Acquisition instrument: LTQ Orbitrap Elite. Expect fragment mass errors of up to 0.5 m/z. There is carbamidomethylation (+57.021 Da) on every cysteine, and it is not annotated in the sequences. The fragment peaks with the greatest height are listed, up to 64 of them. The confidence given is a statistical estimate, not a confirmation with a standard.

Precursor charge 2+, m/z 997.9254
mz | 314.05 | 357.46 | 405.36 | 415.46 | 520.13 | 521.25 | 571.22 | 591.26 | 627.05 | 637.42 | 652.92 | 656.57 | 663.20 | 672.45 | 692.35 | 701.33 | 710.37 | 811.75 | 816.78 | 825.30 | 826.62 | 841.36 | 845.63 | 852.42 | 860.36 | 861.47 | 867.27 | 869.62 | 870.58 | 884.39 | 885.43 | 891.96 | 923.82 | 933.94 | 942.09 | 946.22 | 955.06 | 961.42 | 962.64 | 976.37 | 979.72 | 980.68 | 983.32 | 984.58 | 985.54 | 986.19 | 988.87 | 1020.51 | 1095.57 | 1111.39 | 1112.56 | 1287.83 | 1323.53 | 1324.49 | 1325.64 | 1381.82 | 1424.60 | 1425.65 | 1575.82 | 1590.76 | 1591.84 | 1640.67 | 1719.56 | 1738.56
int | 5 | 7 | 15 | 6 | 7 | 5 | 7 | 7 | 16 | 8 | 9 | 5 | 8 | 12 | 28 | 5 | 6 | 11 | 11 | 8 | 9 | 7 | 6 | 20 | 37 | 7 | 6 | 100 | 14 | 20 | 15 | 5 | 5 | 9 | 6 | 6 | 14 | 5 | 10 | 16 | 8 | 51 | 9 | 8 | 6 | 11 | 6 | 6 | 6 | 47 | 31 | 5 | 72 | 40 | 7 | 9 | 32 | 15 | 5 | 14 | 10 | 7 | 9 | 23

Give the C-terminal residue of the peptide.
Arginine, R.

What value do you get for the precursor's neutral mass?
1993.836 Da; that is (m/z − 1.00728) times 2.

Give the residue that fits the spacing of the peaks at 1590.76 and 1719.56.
Gap: 128.80 | Match: glutamate (E) | Residue mass: 129.04

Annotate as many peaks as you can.
ion	m/z
y(3)	405.36
y(4)	520.13
b(5)	571.22
y(5)	591.26
b(6)	672.45
y(6)	692.35
b(15)(2+) or y(15)-H2O(2+)	860.36
b(8)-NH3	867.27
y(15)(2+)	869.62
b(8)	884.39
y(16)(2+)	933.94
y(8)	983.32
a(9)	984.58
precursor-H2O(2+)	988.87
y(9)	1111.39
y(9)+i	1112.56
y(11)	1323.53
y(11)+i	1324.49
y(12)	1424.60
y(12)+i	1425.65
b(14)	1590.76
b(14)+i	1591.84
y(14)	1640.67
b(15)	1719.56

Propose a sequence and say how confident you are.
KEPSETPDQCMTADETR
Confidence in the match: secure, 99%

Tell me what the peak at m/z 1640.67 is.
That peak, m/z 1640.67, is y(14): the last 14 residues (SETPDQCMTADETR), charge 1+.

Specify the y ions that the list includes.
y3, y4, y5, y6, y8, y9, y11, y12, y14, y15 and y16.

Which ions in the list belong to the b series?
b5, b6, b8, b14 and b15.